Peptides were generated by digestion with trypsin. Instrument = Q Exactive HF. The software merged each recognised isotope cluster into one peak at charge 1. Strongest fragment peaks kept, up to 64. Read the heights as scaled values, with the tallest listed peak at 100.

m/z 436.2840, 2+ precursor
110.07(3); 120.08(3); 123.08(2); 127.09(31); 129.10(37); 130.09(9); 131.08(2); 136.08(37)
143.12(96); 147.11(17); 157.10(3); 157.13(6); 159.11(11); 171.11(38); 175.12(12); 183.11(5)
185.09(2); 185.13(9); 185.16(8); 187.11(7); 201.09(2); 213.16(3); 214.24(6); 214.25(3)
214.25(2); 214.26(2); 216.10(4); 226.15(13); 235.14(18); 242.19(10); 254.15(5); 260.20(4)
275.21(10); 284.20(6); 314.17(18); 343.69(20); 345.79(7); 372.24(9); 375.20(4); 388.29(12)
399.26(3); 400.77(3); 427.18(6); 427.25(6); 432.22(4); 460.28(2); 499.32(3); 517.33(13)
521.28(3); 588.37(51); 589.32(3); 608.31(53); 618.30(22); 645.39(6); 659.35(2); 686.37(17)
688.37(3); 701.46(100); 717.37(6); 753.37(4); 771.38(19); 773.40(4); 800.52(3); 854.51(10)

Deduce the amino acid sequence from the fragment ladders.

Taking the precursor at m/z 436.2840 with its charge of 2+, we get a neutral mass of 870.553 Da.

y ions: C-terminus first, starting mass water plus a proton (19.018):
y1 147.11: +128.09 = K
y2 275.21: +128.10 = K
y3 388.29: +113.08 = L/I
y4 517.33: +129.04 = E
y5 588.37: +71.04 = A
y6 701.46: +113.09 = L/I
y7 800.52: +99.06 = V
Whole peptide (MH+) minus the last y ion: 71.04 = A

For the b series, read from the N-terminus and start from a proton (1.007):
b2 171.11: +170.10 = a gap, perhaps A + V, or G + L/I
b3 284.20: +113.09 = L/I

The spectrum matches AVIAELKK, whose calculated mass is 870.554 Da. The ladders do not distinguish L from I.

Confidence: 99%
Peak assignments: 701.46 = y6 | 143.12 = a2 | 588.37 = y5 | 171.11 = b2 | 129.10 = y1-H2O | 314.17 = IAE internal | 147.11 = y1 | 517.33 = y4 | 388.29 = y3 | 275.21 = y2 | 242.19 = LK internal | 130.09 = y1-NH3 | 185.13 = IA internal | 185.16 = VI-CO internal | 427.25 = IAEL internal | 157.13 = IA-CO internal | 284.20 = b3 | 499.32 = y4-H2O | 800.52 = y7 | 400.77 = y7++ | 213.16 = VI internal | 201.09 = AE internal